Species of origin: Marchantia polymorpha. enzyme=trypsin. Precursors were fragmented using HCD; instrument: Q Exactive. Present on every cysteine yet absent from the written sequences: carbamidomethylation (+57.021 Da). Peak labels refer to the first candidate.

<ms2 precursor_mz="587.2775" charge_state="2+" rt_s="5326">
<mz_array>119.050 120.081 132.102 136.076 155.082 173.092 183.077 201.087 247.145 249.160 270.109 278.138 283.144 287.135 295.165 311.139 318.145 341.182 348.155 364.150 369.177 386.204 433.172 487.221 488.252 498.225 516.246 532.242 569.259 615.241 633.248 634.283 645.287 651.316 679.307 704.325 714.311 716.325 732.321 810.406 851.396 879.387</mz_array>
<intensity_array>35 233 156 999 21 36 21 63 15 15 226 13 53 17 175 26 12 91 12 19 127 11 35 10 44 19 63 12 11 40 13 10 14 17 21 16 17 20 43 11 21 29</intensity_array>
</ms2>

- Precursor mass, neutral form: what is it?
  1172.540 Da, which is the difference m/z − 1.00728 multiplied by 2.

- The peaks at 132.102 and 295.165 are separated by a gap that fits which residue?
  A gap of 163.063 fits tyrosine (Y), residue mass 163.063.

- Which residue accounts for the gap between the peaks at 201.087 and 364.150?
  Between the peaks lies a gap of 163.063, matching tyrosine (Y), for which the residue mass is 163.063.

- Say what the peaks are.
  132.102 (y1 +L), 295.165 (y2 +Y), 810.406 (y7), 201.087 (b2 +EA), 364.150 (b3 +Y), 633.248 (b6 +PGD), 732.321 (b7 +V), 879.387 (b8 +F), 183.077 (b2-H2O), 615.241 (b6-H2O), 714.311 (b7-H2O), 173.092 (a2), 704.325 (a7), 851.396 (a8), 155.082 (int. PG), 247.145 (int. VF), 270.109 (int. PGD), 283.144 (int. FY-CO), 311.139 (int. FY), 318.145 (int. YPG), 369.177 (int. PGDV), 433.172 (int. YPGD), 516.246 (int. PGDVF), 679.307 (int. PGDVFY), 120.081 (immonium F), 136.076 (immonium Y)

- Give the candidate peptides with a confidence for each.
  EAYPGDVFYL
P(correct): 99%

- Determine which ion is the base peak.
  At m/z 136.076 the ion is immonium Y, which denotes the immonium ion of tyrosine.

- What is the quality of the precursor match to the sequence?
  The calculated m/z is 587.2768, so the error is +1.2 ppm.

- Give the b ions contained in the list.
  b2, b3, b6, b7 and b8.